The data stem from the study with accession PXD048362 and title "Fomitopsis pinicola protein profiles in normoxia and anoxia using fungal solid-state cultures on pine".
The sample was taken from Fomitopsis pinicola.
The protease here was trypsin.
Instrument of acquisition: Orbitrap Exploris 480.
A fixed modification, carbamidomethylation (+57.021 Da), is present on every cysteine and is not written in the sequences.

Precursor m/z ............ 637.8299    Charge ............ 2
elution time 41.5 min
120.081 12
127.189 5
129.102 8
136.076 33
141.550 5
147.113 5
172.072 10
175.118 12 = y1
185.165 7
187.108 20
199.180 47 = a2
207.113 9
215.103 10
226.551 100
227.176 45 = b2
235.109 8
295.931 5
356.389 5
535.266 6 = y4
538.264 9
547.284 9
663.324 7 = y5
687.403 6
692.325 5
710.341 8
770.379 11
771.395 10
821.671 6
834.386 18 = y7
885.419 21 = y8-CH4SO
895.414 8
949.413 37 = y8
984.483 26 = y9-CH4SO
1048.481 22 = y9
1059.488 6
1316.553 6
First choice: LLVDGNQNM[Oxidation]VR (confidence 99%)
Formula: C52H91N17O18S
Cleavages seen: 6 of 10
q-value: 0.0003